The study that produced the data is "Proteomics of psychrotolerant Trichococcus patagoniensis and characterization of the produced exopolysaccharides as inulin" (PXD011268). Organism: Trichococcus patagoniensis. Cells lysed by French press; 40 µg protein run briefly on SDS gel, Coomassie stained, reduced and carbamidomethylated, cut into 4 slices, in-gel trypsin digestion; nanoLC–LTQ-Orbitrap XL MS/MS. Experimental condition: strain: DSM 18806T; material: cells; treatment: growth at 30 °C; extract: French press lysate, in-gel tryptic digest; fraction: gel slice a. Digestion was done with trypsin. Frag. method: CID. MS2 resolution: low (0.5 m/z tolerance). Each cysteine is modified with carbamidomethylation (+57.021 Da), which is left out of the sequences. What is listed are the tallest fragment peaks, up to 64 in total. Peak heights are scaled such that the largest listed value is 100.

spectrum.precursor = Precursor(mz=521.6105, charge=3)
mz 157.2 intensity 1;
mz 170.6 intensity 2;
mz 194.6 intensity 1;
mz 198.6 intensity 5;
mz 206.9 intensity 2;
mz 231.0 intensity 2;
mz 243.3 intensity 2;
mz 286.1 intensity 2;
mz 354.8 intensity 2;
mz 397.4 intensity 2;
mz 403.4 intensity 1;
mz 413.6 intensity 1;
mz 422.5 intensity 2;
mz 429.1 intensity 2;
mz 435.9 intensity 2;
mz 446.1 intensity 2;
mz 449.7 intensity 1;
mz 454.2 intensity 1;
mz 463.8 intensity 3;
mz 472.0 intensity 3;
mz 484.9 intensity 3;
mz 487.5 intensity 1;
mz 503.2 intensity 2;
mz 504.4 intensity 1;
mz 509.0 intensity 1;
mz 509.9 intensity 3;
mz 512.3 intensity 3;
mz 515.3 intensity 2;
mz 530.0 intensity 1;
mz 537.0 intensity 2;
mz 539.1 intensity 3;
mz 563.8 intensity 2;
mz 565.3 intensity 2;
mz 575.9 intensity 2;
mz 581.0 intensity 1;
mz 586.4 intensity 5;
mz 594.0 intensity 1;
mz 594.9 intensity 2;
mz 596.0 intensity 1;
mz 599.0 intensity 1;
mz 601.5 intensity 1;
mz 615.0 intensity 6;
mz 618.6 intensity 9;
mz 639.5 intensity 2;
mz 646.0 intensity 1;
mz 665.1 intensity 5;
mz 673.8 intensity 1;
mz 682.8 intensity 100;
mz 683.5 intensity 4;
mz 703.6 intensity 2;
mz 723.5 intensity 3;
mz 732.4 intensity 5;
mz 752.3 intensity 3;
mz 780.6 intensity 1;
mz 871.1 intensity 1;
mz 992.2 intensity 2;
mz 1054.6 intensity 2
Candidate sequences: {"VVSSITSHSAGYLNK": 0.99}
PTMs: none; Mass error: -0.2 ppm; Backbone bonds with an ion: 7 of 14; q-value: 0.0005; Precursor neutral mass: 1561.810 Da; Order not fixed by the main ion series: S4-I5, T6-H8, A10-G11, Y12-K15
Fragment annotation:
537.0	y4
665.1	y6
752.3	y7
539.1	y10++
682.8	y13++
732.4	y14++
286.1	b3